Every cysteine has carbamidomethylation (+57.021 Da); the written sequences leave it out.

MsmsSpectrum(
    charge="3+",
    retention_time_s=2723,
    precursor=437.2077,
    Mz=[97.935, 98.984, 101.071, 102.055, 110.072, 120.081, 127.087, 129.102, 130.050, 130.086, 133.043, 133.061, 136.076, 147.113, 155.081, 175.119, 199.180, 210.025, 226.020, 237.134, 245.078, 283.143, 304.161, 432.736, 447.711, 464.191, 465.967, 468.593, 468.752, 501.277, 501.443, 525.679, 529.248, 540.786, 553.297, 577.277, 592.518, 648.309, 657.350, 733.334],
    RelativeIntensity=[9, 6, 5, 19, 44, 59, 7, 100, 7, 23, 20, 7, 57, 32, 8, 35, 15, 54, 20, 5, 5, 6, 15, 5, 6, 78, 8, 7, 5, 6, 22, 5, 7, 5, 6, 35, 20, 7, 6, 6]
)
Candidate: TSKDETAICER, 0.99
Modified residues: only the fixed ones
Chemical formula: C51H88N16O22S
Calculated monoisotopic mass: 1308.5980 Da
Mass error: +2.5 ppm
Backbone bonds with an ion: 5 of 10
Source protein: V-SNARE coiled-coil homology domain-containing protein (NEMVEDRAFT_v1g248457, A7T154)
Position in protein: 18-28
Protein's organism: Nematostella vectensis
Neutral mass: 1308.601 Da
Fragment assignments:
| m/z | ion |
|---|---|
| 175.119 | y1 |
| 304.161 | y2 |
| 464.191 | y3 |
| 577.277 | y4 |
| 648.309 | y5 |
| 733.334 | b7 |
| 102.055 | E immonium |
| 133.043 | C(cam) immonium |

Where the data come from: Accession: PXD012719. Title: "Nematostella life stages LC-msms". Sample source (organism): Nematostella vectensis. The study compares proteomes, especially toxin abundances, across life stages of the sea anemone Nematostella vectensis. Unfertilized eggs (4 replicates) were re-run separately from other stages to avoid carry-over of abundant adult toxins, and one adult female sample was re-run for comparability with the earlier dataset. Protease for the digest: trypsin. Data were collected with HCD fragmentation on Q Exactive.